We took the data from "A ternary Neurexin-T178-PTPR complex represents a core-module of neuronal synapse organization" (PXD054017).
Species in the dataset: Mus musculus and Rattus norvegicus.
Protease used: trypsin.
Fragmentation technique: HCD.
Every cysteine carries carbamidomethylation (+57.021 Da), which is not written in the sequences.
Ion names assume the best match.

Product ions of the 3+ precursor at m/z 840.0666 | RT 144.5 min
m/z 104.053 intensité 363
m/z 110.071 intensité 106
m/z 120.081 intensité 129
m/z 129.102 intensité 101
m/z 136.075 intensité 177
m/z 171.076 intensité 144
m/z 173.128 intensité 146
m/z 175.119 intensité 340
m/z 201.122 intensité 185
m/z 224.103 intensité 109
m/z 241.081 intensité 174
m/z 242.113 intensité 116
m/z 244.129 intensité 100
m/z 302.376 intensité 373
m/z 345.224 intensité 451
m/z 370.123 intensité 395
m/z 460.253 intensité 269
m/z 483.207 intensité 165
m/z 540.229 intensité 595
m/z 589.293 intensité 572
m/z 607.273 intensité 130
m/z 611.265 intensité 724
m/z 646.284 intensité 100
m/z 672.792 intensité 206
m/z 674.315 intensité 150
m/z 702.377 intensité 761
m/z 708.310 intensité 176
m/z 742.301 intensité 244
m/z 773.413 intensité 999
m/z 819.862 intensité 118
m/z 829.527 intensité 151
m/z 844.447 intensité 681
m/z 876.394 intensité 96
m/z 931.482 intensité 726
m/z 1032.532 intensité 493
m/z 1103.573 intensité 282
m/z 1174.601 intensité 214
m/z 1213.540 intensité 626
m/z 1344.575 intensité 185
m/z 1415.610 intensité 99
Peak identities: 175.119: y1 +R, 345.224: y3 +AV, 460.253: y4 +D, 589.293: y5 +E, 702.377: y6 +I, 773.413: y7 +A, 844.447: y8 +A, 931.482: y9 +S, 1032.532: y10 +T, 1103.573: y11 +A, 1174.601: y12 +A, 241.081: b2 +[Gln->pyro-Glu]-QE, 370.123: b3 +E, 483.207: b4 +L, 540.229: b5 +G, 611.265: b6 +A, 742.301: b7 +M, 1213.540: b11, 607.273: b11++, 1344.575: b12 +M, 672.792: b12++, 1415.610: b13 +A, 708.310: b13++, 244.129: int(DK), 104.053: M immonium
Assignment: [Gln->pyro-Glu]-QEELGAMVDKEMAATSAAIEDAVR - near certain, 99%
Modifications: cyclisation to pyroglutamate on the N-terminus; Formula: C104H172N28O40S2; Precursor mass error: +2.1 ppm; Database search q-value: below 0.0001; Observed mass: 2517.178 Da; Residues whose order the peaks leave open: Q1-E2, V8-E11, A22-V23